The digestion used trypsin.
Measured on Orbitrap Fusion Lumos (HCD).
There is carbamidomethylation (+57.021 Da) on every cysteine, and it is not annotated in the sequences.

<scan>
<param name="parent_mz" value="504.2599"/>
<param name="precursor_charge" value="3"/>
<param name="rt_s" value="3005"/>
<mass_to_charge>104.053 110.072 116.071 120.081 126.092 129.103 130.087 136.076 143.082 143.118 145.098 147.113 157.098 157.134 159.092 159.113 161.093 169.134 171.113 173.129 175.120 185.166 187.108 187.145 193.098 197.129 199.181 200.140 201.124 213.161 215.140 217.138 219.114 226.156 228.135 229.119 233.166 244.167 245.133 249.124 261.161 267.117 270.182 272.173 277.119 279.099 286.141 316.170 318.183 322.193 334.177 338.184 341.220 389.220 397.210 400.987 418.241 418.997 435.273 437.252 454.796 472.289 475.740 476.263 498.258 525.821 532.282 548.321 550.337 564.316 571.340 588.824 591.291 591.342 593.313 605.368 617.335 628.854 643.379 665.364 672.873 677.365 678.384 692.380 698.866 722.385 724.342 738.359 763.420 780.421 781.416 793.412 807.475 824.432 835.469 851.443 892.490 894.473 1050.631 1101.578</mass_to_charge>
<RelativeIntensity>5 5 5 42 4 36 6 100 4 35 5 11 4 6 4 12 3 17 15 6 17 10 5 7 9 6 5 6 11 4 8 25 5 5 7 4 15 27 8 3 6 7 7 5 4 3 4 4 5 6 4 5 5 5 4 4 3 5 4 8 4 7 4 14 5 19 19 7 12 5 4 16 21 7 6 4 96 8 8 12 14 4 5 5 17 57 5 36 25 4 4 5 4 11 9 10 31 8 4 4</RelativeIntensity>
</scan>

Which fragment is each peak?
175.12: y1+ | 435.27: y3+ | 564.32: y4+ | 475.74: y7++ | 532.28: y8++ | 588.82: y9++ | 617.34: y10++ | 698.87: y11++ | 498.26: prec-H2O+++ | 334.18: internal-YGL | 120.08: imm. F | 136.08: imm. Y

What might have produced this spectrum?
{"GGYGLLRDDEFIR": "high, 99%"}
Looks chimeric with: LGIGDIVYR/2 at m/z 503.29, with 171.11: b2+ | 338.18: y2+ | 341.22: b4+ | 437.25: y3+ | 550.34: y4+ | 665.36: y5+ | 722.39: y6+ | 835.47: y7+ | 892.49: y8+